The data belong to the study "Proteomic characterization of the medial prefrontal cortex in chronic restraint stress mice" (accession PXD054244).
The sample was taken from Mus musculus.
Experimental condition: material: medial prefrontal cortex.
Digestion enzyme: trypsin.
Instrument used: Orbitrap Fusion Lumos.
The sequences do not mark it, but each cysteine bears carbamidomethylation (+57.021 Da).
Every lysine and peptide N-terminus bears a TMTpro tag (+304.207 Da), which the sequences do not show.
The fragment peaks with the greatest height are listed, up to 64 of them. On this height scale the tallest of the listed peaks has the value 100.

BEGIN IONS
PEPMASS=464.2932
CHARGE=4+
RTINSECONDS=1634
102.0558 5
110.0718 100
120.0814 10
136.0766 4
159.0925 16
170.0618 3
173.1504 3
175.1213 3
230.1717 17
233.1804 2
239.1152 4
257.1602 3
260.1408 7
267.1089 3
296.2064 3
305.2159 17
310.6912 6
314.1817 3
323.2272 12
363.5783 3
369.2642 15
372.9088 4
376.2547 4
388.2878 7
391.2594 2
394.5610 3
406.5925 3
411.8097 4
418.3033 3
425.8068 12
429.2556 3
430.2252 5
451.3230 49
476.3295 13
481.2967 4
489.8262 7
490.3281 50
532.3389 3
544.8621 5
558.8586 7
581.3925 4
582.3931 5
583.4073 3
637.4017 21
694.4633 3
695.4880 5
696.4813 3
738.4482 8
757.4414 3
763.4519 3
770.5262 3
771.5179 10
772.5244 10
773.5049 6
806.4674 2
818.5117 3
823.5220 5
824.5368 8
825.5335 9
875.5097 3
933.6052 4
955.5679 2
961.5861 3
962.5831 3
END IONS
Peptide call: KLEHTWK, probability 99%
PTMs: only the fixed ones; Calculated monoisotopic mass: 1853.1345 Da; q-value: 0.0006; Protein: Phosphatidylinositol 4-phosphate 5-kinase type-1 gamma (Pip5k1c, O70161); Taxon: Mus musculus; Residues the ladder does not order: none
Identified fragments: 102.06 immonium E; 110.07 immonium H; 159.09 immonium W; 239.12 internal-HT; 267.11 internal-EH; 305.22 cleaved tag; 310.69 y2-NH3^2+; 369.26 b1^2+; 372.91 b4^3+; 406.59 b5^3+; 425.81 b2^2+; 429.26 y4-H2O^2+; 451.32 y1; 490.33 b3^2+; 558.86 b4^2+; 637.40 y2; 738.45 y3; 875.51 y4